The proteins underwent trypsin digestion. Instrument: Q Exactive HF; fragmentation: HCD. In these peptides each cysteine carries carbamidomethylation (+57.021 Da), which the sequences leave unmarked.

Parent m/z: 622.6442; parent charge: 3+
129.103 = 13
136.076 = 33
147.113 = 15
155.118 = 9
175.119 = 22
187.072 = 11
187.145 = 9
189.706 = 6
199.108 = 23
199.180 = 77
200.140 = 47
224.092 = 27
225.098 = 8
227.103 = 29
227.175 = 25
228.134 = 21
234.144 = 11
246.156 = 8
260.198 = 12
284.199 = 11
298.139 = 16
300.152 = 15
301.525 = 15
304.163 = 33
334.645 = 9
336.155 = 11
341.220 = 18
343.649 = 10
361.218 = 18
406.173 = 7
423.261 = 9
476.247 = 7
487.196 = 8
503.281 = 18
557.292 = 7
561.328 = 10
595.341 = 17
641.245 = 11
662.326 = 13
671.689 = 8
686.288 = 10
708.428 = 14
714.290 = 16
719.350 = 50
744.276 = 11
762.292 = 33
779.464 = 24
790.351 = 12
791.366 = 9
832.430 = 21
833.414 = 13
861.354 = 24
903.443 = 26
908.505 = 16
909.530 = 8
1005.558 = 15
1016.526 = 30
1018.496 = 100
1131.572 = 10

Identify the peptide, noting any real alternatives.
  YGEHSGMVPEALTAYIK - 0.99

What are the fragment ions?
- 129.103: y1-H2O
- 136.076: imm. Y
- 147.113: y1
- 260.198: y2
- 298.139: int. PEA
- 336.155: int. TAY
- 423.261: y3
- 487.196: b4
- 503.281: y9²⁺
- 595.341: y5
- 708.428: y6
- 744.276: b7-H2O
- 762.292: b7
- 779.464: y7
- 861.354: b8
- 908.505: y8
- 1005.558: y9